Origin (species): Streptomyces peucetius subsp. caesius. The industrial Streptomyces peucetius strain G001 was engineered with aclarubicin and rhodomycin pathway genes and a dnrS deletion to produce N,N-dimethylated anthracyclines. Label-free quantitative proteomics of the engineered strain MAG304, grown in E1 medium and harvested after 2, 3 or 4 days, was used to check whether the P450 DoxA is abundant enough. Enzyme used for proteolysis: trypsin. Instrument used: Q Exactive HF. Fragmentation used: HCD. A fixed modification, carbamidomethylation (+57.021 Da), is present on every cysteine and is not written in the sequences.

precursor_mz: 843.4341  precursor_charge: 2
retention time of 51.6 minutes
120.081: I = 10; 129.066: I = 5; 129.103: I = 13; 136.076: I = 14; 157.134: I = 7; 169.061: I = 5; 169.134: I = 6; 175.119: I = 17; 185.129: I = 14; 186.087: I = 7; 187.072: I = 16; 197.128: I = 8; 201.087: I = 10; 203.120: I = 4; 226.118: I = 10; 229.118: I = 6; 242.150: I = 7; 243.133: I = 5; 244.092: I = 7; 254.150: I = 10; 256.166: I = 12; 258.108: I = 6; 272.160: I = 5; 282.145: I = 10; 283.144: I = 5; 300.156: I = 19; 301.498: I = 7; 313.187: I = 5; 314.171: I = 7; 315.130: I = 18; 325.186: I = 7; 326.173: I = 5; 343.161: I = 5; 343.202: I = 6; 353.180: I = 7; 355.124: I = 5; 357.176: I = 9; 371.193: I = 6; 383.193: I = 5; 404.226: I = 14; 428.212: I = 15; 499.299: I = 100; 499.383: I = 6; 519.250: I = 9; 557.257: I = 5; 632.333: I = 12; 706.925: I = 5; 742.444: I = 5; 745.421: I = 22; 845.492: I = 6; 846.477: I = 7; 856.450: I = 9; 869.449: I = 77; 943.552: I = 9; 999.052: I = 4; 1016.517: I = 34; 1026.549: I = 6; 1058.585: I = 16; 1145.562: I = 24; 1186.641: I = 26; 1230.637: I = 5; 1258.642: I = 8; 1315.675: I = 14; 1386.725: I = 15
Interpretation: GAIDALEFPGTDPQVR, almost certain, 99%
Formula: C74H116N20O25
Mass error: +6.9 ppm
Intensity explained: 41%
Cleavages seen: 9 of 15
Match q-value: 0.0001
Order not fixed by the main ion series: G1-A2, P9-D12, P13-V15
Assigned peaks: 499.299 = y4, 869.449 = y8, 1016.517 = y9, 1145.562 = y10, 175.119 = y1, 428.212 = b5, 120.081 = imm(F), 357.176 = b4, 1258.642 = y11, 242.150 = b3, 325.186 = int(PQV), 314.171 = int(ALE), 129.066 = b2
Likely also present: EGIAEGADVVLIDTAGR [z=2] - 187.072 = b2, 300.156 = b3, 371.193 = b4, 404.226 = y4, 519.250 = y5, 557.257 = b6, 632.333 = y6, 745.421 = y7, 943.552 = y9, 1058.585 = y10, 1186.641 = y12, 1386.725 = y14